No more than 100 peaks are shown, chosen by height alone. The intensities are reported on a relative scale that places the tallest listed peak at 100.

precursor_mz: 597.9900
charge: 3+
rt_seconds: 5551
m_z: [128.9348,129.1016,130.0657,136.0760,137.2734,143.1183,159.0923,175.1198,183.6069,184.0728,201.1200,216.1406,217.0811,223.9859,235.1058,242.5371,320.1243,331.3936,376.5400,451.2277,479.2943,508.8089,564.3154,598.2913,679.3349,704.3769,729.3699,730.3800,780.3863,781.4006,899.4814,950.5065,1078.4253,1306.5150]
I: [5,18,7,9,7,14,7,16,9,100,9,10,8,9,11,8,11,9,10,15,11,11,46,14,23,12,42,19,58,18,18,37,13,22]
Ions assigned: y1 (175.1198), y3 (451.2277), y4 (564.3154), y5 (679.3349), y6 (780.3863), y8 (950.5065), b7 (729.3699), b9 (899.4814), internal-TD (217.0811), b7 isotope (730.3800)
Candidates:
1. KEVLDSGIGLTDLFER - 90%
Mods: none
Molecular formula: C79H130N20O27
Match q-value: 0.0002
Organism: Saccharomyces cerevisiae
Measured neutral mass: 1790.948 Da
Order not shown by the fragments: K1-G7, F14-E15

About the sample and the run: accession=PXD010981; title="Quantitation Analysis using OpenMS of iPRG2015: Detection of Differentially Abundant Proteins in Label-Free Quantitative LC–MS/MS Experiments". The sample comes from Saccharomyces cerevisiae. Sample conditions: strain: S288c (ATCC 204508); material: tryptic digest of whole cells with spiked-in protein digests; spike-in mixture: sample 1. Enzyme: trypsin. These are HCD spectra acquired on Q Exactive.